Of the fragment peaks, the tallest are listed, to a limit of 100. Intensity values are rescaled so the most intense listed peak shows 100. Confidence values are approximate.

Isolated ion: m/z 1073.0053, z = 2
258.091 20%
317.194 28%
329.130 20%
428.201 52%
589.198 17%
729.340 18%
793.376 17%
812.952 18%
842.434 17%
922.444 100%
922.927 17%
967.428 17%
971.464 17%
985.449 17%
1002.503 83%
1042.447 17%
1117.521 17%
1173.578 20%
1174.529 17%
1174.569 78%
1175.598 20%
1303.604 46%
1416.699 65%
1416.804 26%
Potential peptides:
1) DSVPC(+57.02)AVIEGDQQTVNDAAR [fairly high]
Modifications: carbamidomethylation on C5 | Formula: C86H141N27O35S | Explained intensity: 63% | Bonds covered: 7 of 19
Ion assignments: 317.19 is y3 | 1002.50 is y9 | 1117.52 is y10 | 1174.53 is y11 | 1303.60 is y12 | 1416.70 is y13 | 922.44 is y17++ | 971.46 is b9 | 729.34 is y7-NH3 | 258.09 is int PC(+57.02) | 329.13 is int PC(+57.02)A | 428.20 is int VPC(+57.02)A

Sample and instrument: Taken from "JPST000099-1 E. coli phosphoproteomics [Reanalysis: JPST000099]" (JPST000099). Sample origin: Escherichia coli. The sample: extract: phosphopeptide enrichment. Enzyme: trypsin. The spectra were recorded on TripleTOF 5600.